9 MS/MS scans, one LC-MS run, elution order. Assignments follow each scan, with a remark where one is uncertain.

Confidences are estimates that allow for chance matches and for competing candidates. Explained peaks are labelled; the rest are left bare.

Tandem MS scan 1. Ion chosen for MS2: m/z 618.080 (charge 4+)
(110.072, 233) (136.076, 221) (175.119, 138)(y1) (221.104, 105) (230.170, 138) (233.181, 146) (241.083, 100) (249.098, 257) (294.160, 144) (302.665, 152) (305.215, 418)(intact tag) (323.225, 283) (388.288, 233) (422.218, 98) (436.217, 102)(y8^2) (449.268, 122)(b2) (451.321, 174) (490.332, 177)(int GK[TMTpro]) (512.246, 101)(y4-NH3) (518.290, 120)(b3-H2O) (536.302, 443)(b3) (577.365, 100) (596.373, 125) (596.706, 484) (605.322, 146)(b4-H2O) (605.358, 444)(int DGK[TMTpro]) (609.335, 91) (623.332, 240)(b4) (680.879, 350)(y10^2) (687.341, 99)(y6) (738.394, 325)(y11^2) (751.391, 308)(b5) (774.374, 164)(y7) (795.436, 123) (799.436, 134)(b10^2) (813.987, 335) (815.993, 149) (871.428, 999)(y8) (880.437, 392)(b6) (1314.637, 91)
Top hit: [TMTpro]-SGSSQELDGK[TMTpro]PSASPQER as its M+1 isotope
Estimated confidence: confident
Modifications: a TMTpro tag on the N-terminus and a TMTpro tag on K10
Share of listed intensity explained: 58%
Cleavages seen: 11 of 17
Precursor neutral mass: 2468.291 Da (M+1 peak)

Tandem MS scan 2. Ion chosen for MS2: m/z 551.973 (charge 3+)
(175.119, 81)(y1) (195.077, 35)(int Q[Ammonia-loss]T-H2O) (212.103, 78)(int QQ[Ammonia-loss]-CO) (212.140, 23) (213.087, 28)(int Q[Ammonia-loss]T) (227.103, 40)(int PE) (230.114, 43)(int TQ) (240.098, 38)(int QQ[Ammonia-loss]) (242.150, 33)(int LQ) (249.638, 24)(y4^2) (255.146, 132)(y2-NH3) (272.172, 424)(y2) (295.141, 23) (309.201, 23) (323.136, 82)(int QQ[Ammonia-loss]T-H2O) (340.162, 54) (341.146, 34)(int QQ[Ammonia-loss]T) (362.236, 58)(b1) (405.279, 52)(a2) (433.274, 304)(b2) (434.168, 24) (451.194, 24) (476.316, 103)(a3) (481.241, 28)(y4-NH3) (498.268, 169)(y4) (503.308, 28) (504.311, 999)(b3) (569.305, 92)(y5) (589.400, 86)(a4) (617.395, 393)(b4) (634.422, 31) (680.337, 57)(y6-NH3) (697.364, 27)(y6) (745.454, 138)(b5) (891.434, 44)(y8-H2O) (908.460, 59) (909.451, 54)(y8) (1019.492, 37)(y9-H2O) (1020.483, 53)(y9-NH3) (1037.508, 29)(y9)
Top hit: [TMTpro]-GAALQQ[Ammonia-loss]TQAPEPR
Estimated confidence: leaning
Lower-ranked matches: [TMTpro]-GAALQQTQ[Ammonia-loss]APEPR - doubtful
The fragments leave the site open.
Precursor neutral mass: 1652.897 Da

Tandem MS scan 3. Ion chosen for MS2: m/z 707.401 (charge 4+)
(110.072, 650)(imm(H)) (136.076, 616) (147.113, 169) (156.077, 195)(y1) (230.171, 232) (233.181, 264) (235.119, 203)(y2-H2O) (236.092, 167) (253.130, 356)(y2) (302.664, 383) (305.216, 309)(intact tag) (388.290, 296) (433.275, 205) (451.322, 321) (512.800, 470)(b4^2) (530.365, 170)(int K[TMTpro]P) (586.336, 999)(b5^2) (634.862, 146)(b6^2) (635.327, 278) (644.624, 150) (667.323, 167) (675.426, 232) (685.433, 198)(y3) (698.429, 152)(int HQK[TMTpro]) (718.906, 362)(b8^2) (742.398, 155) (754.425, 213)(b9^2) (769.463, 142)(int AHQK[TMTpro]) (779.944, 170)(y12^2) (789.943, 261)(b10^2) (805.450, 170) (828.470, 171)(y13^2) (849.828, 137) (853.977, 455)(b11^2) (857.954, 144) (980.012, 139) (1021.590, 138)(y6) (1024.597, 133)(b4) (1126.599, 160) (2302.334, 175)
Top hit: [TMTpro]-GDK[TMTpro]DFPPAAAQVAHQK[TMTpro]PH
Estimated confidence: confident
Modifications: a TMTpro tag on the N-terminus, a TMTpro tag on K3 and a TMTpro tag on K16
Share of listed intensity explained: 56%
Cleavages seen: 11 of 17
Precursor neutral mass: 2825.575 Da

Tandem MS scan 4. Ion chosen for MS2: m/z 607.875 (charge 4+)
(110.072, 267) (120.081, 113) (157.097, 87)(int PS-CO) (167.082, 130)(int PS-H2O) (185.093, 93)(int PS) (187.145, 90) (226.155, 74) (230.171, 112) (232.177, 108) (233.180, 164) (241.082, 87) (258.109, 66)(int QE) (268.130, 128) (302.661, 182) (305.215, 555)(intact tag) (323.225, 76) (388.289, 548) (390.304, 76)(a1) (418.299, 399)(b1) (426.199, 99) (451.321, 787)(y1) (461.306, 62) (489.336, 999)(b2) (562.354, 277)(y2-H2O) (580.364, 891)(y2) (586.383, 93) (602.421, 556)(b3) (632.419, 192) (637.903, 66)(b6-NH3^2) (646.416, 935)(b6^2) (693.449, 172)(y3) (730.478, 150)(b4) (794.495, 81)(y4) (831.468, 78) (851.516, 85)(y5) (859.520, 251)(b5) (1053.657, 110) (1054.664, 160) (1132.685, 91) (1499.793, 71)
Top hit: [TMTpro]-LALQEK[TMTpro]PSTGTLEK[TMTpro] as its M+1 isotope
Estimated confidence: confident
Modifications: a TMTpro tag on the N-terminus, a TMTpro tag on K6 and a TMTpro tag on K14
Share of listed intensity explained: 70%
Cleavages seen: 11 of 13
Precursor neutral mass: 2427.471 Da (M+1 peak)

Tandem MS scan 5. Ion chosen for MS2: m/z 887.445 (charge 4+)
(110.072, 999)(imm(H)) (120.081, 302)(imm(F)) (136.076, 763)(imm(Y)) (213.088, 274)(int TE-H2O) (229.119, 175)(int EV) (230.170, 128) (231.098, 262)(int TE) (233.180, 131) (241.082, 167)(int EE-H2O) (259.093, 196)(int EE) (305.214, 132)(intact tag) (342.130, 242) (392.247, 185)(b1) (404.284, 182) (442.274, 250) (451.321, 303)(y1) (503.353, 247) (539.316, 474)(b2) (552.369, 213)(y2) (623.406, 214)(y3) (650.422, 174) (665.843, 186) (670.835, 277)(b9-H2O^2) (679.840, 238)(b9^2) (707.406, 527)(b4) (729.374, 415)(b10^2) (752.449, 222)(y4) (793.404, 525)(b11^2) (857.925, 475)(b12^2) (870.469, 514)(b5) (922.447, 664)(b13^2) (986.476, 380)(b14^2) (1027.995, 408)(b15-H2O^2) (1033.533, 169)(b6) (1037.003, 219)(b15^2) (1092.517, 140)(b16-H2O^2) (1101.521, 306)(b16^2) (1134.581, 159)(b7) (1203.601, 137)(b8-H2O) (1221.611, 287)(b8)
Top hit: [TMTpro]-SFPAYYTSHVQEEQTEVEETIEATK[TMTpro] + a sodium ion in place of a proton (+21.982 Da) (site open)
Estimated confidence: fairly confident
Precursor neutral mass: 3545.751 Da

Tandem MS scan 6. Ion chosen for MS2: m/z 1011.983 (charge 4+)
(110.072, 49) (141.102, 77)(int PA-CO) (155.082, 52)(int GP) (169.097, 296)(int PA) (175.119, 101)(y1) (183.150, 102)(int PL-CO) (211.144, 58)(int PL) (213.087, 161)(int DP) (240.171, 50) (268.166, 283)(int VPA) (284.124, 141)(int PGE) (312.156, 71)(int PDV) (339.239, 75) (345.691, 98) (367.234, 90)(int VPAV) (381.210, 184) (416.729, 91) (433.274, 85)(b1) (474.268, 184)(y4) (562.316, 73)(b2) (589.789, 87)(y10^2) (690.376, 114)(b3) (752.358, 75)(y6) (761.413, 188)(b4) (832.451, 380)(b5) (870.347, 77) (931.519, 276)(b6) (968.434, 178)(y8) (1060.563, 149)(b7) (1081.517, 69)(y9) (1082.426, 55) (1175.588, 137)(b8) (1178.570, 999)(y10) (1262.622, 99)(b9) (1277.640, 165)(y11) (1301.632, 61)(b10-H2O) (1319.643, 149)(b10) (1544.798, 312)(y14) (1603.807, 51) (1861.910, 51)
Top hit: [TMTpro]-QEQAAVEDSGPGEIN[Deamidated]EDDPDVPAVVPLSEYDAVER
Estimated confidence: leaning
Lower-ranked matches: [TMTpro]-QEQAAVEDSGPGEINEDDPDVPAVVPLSEYDAVER as its M+1 isotope - doubtful
The extra dalton could be deamidation or an isotope peak.
Precursor neutral mass: 4043.903 Da

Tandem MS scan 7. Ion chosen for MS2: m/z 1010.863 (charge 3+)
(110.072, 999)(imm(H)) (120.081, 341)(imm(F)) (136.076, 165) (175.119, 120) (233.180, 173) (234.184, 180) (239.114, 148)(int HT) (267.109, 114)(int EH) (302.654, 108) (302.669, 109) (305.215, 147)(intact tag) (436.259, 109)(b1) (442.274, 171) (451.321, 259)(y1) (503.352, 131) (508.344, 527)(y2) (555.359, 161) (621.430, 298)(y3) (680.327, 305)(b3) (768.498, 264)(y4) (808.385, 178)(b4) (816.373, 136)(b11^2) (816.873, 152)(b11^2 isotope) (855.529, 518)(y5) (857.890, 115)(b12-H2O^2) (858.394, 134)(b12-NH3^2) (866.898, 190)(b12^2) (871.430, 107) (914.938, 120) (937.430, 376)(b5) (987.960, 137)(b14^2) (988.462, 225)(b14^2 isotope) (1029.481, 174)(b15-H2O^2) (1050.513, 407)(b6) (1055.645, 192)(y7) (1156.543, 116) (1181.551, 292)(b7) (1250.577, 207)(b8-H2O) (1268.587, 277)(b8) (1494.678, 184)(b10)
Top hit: [TMTpro]-MEDQELMSPEHTLETVSFLGK[TMTpro] as its M+1 isotope
Estimated confidence: confident
Modifications: a TMTpro tag on the N-terminus and a TMTpro tag on K21
Share of listed intensity explained: 82%
Cleavages seen: 16 of 20
Precursor neutral mass: 3029.567 Da (M+1 peak)

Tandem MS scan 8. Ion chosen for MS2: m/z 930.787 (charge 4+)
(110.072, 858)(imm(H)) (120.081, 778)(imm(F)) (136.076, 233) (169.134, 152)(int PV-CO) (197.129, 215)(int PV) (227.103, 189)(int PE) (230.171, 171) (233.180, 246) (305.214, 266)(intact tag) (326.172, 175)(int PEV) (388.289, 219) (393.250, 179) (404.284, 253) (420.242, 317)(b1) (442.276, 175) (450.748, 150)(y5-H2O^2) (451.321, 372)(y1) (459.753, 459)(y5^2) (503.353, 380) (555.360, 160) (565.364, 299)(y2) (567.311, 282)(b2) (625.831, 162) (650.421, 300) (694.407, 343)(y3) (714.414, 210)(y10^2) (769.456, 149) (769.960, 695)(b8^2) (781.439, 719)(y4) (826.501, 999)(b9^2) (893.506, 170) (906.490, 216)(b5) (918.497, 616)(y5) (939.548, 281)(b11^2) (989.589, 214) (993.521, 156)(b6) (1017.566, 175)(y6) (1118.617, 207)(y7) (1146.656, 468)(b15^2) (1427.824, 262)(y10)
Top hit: [TMTpro]-DFPLESIK[TMTpro]LPEVSVEPVLTVHSENK[TMTpro] as its M+1 isotope
Estimated confidence: confident
Modifications: a TMTpro tag on the N-terminus, a TMTpro tag on K8 and a TMTpro tag on K25
Share of listed intensity explained: 77%
Cleavages seen: 15 of 24
Precursor neutral mass: 3719.119 Da (M+1 peak)

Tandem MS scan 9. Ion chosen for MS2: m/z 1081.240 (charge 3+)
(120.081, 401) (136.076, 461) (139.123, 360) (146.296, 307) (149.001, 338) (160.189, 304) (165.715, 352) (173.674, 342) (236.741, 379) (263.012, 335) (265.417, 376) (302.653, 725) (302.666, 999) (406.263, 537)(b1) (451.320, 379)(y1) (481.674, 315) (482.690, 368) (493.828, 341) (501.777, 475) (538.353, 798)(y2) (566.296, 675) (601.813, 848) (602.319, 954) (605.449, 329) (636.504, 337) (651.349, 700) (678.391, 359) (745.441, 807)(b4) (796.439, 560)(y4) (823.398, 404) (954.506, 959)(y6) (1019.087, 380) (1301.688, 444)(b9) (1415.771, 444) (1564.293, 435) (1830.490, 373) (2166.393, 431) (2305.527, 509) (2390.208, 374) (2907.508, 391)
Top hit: [TMTpro]-TPEIQEEAVLMVLEN[Deamidated]GQVSAEESK[TMTpro] as its M+2 isotope
Estimated confidence: leaning
Precursor neutral mass: 3240.698 Da (M+2 peak)

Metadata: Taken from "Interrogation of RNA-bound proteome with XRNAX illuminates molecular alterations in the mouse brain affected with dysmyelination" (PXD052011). Sampled organism(s): Mus musculus. Sample details: material: whole brain. Protease used: trypsin. How were the spectra acquired? On Q Exactive HF-X, using HCD.